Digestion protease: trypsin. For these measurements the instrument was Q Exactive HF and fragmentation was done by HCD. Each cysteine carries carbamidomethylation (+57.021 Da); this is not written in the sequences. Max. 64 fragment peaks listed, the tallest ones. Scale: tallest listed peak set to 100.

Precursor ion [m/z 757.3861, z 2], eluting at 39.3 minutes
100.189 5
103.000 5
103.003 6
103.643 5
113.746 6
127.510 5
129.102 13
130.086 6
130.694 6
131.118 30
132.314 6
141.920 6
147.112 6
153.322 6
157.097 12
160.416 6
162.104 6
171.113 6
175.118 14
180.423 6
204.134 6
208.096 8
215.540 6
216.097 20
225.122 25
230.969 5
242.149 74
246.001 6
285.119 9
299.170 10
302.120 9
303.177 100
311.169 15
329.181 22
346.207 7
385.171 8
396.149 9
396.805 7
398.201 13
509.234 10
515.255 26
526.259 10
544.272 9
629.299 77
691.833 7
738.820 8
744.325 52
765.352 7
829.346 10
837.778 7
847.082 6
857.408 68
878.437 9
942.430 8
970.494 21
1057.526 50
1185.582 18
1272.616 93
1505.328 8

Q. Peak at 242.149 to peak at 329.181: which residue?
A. gap=87.032; residue=serine (S); residue mass=87.032

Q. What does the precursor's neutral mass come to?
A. 1512.758 Da = 2 × (m/z − 1.00728).

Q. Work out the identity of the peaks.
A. y(1) +R = 175.118 | y(2) +Q = 303.177 | y(4) +PD = 515.255 | y(5) +N = 629.299 | y(6) +D = 744.325 | y(7) +I = 857.408 | y(8) +I = 970.494 | y(9) +S = 1057.526 | y(10) +Q = 1185.582 | y(11) +S = 1272.616 | b(2) +IQ = 242.149 | b(3) +S = 329.181 | b(5) +QS = 544.272 | y(12)-H2O++ = 691.833 | b(2)-NH3 = 225.122 | b(3)-H2O = 311.169 | b(5)-H2O = 526.259 | internal QS = 216.097

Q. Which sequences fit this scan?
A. IQSQSIIDNPDQR (prob. 99%)

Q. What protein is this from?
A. ABC transporter D family member 2, chloroplastic (ABCC2, Q6NLC1, Arabidopsis thaliana), residues 177 to 189 (shared; other genes: 2).

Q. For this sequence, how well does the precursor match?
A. The theoretical m/z is 757.3839, which gives an error of +2.9 ppm.